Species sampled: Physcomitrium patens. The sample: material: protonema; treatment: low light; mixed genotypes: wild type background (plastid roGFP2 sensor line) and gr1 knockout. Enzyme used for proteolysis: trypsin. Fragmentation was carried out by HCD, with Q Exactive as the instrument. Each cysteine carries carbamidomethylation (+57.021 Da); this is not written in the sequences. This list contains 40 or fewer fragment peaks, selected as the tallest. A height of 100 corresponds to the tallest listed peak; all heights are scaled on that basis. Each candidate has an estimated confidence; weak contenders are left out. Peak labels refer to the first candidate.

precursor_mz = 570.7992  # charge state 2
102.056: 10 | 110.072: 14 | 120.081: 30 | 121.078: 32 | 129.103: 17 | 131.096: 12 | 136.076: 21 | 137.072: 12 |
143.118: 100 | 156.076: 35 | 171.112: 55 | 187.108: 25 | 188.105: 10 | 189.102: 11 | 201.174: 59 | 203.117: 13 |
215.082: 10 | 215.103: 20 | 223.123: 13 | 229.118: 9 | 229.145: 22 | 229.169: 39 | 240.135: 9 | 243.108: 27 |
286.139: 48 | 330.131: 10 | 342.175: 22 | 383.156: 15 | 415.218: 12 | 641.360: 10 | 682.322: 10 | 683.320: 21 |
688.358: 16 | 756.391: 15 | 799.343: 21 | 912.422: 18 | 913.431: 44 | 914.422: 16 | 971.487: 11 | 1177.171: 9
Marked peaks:
ion	m/z
y1+ +H	156.076
y2+ +S	243.108
y3+ +V	342.175
y6+ +SLV	641.360
y7+ +D	756.391
b2+ +GL	171.112
b3+ +D	286.139
a2+	143.118
DVD internal	330.131
VDSL internal	415.218
immonium H	110.072
Best candidate: GLDVDSLVVSH (confidence 0.99)
Mods: none
Molecular formula: C49H81N13O18
Monoisotopic mass: 1139.5823 Da
Mass error: +1.4 ppm
Intensity explained: 39%
Bonds covered: 7 of 10
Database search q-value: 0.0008
Protein: Uncharacterized protein (LOC112293708, A9RQX8)
Residues: 107-117
Neutral mass: 1139.584 Da
Order not fixed by the main ion series: G1-L2, S6-V8